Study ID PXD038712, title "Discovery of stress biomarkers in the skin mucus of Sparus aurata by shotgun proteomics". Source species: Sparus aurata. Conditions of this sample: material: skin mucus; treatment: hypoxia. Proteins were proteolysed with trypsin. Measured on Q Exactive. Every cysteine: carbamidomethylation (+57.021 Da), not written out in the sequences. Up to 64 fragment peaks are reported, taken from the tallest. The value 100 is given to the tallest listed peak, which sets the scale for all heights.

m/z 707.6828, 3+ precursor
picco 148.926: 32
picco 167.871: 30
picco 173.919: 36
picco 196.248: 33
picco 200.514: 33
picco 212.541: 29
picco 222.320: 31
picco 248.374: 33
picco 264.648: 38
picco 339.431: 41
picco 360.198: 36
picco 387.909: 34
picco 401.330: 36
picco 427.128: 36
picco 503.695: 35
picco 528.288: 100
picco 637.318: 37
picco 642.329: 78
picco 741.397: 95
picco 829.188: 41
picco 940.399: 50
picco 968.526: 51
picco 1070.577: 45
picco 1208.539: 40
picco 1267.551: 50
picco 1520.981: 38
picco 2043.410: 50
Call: RYMEAQCLTGGLVNPAGAGR
Confidence in the match: probable
Molecular formula: C88H145N29O28S2; Calculated mass: 2120.0255 Da; Mass error: +0.5 ppm; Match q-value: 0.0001; Taxon: Sparus aurata; Measured neutral mass: 2120.027 Da
Peak annotations: 360.198 [y4] | 528.288 [y6] | 264.648 [y6 2+] | 642.329 [y7] | 741.397 [y8] | 968.526 [y11] | 1267.551 [b11]